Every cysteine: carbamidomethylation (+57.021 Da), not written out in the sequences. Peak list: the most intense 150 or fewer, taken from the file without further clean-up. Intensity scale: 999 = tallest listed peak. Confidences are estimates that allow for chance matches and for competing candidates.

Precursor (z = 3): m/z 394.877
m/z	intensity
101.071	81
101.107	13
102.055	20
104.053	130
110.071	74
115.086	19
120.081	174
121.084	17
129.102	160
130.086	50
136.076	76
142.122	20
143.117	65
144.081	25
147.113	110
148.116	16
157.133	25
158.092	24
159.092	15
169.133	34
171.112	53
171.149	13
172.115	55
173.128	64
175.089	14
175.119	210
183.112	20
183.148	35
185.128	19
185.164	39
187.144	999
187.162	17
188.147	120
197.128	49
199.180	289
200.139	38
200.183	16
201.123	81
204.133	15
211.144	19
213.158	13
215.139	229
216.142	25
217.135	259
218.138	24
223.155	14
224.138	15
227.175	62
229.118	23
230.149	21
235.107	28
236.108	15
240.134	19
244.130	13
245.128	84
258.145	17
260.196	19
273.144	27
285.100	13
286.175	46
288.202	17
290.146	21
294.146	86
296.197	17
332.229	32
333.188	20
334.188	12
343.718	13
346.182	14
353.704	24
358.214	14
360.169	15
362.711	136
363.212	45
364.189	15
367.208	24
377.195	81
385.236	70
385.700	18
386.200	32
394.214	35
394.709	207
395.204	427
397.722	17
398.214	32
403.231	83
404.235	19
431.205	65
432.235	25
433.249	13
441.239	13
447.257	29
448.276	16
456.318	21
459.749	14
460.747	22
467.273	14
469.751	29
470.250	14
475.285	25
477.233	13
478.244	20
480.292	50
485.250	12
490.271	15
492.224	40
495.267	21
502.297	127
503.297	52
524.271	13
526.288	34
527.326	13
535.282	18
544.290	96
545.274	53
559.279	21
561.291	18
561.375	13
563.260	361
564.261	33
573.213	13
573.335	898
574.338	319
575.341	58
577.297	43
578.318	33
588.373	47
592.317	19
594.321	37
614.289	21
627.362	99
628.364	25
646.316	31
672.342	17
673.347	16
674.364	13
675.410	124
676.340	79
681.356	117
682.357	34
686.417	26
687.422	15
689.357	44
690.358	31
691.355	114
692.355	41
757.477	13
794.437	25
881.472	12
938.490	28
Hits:
1. MLGSLSFDKGK, almost certain, 99%
Modified residues: none
Chemical formula: C52H87N13O16S
Calculated monoisotopic mass: 1181.6114 Da
Intensity explained: 16%
Measured neutral mass: 1181.609 Da
Order not fixed by the main ion series: none
Marked peaks: a2 (217.14), imm F (120.08), y1-H2O (129.10), imm M (104.05), y6 (681.36), y1 (147.11), b2 (245.13), y1-NH3 (130.09), y5-NH3 (577.30), y5 (594.32), y10^2 (526.29), y6 M+1 (682.36), y3 (332.23), y9^2 (469.75), y4 (447.26), y9 (938.49), y8-H2O^2 (432.24), y7 (794.44), a2 M+1 (218.14), y9-H2O^2 (460.75), y7^2 (397.72), imm F M+1 (121.08), y1 M+1 (148.12), y2 (204.13), y9^2 M+1 (470.25), y8^2 (441.24), imm K (101.11), y8 (881.47)

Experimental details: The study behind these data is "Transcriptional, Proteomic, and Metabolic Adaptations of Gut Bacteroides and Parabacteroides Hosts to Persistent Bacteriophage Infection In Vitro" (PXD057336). Digestion: trypsin. Measured on Orbitrap Exploris 480 (HCD).